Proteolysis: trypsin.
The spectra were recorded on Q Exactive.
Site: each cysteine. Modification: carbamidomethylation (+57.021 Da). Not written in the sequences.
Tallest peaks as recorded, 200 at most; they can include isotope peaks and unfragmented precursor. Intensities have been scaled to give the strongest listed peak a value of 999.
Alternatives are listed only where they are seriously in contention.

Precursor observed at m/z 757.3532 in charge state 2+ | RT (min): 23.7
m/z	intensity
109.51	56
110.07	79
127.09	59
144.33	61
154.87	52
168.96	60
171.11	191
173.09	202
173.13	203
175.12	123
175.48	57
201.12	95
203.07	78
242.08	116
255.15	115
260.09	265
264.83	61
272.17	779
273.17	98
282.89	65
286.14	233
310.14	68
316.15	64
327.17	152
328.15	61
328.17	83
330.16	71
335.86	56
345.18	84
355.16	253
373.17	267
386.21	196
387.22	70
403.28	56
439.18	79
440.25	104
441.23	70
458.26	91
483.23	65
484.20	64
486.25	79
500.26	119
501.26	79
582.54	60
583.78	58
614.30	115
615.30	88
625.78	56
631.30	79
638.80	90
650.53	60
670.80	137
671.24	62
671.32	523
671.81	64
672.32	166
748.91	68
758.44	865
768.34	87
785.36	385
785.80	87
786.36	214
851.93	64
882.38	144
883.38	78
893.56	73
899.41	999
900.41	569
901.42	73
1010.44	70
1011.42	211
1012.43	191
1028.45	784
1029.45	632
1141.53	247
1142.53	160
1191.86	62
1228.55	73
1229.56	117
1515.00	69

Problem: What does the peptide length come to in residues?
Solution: Number of residues: 14.

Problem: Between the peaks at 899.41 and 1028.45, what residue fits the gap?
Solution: The peaks are 129.04 apart, matching glutamate (E) with residue mass 129.04.

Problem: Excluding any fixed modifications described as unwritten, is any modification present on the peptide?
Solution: None to report.

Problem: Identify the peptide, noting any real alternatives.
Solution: IGDSLENNGNNNPR
Confidence in the match: 99%

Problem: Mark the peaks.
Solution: 171.11: b2 | 173.13: int. SL-CO | 175.12: y1 | 201.12: int. SL | 203.07: int. DS | 242.08: int. GDS-H2O | 255.15: y2-NH3 | 260.09: int. GDS | 272.17: y2 | 273.17: y2 13C | 286.14: b3 | 316.15: int. DSL | 330.16: int. SLE | 345.18: a4 | 355.16: b4-H2O | 373.17: b4 | 386.21: y3 | 387.22: y3 13C | 458.26: a5 | 483.23: y4-NH3 | 486.25: b5 | 500.26: y4 | 501.26: y4 13C | 614.30: y5 | 615.30: y5 13C | 671.32: y6 | 672.32: y6 13C | 768.34: y7-NH3 | 785.36: y7 | 786.36: y7 13C | 899.41: y8 | 900.41: y8 13C | 901.42: y8 13C2 | 1010.44: y9-H2O | 1011.42: y9-NH3 | 1012.43: y9-NH3 13C | 1028.45: y9 | 1029.45: y9 13C | 1141.53: y10 | 1142.53: y10 13C

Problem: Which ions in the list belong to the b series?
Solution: b2, b3, b4 and b5.

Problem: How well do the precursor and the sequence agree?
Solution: Calc. m/z 757.3531, error +0.1 ppm.

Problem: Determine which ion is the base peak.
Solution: The peak at m/z 899.41 belongs to y8, i.e. the last 8 residues (NNGNNNPR), charge 1+.

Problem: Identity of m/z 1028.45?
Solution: Peak m/z 1028.45 -> y9: the last 9 residues (ENNGNNNPR), charge 1+.